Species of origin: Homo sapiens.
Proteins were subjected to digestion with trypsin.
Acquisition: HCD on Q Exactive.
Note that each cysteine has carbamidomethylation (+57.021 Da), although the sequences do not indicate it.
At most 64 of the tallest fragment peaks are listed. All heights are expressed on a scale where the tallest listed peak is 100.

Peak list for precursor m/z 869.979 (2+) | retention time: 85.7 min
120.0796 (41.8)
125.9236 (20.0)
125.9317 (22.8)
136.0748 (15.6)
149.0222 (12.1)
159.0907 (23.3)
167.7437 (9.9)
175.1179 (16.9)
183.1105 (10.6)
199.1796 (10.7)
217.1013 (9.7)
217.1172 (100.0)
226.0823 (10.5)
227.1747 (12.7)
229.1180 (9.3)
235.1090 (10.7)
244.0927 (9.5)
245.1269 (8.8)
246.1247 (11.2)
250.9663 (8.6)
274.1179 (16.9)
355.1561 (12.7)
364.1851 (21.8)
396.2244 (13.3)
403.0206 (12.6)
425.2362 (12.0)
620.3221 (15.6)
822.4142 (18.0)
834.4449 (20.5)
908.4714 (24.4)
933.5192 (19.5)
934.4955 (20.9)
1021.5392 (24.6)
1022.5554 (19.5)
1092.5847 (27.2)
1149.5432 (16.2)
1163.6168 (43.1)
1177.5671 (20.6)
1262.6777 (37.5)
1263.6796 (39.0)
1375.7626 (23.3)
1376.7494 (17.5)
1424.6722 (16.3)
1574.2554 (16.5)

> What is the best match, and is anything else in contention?
SWVLAVDHLAAVLFPT (99%)

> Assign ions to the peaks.
120.0796 imm(F) | 159.0907 imm(W) | 217.1172 y2 | 245.1269 int FP | 246.1247 a2 | 274.1179 b2 | 364.1851 y3 | 908.4714 b8 | 1021.5392 b9 | 1092.5847 b10 | 1163.6168 b11 | 1262.6777 b12 | 1263.6796 b12 iso1 | 1375.7626 b13

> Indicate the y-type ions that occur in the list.
y2 and y3.

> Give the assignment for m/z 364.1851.
The ion observed at m/z 364.1851 is y3. It represents the last 3 residues (FPT), charge 1+.

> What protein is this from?
Protein LEG1 homolog (LEG1, Q6P5S2), residues 239 to 254.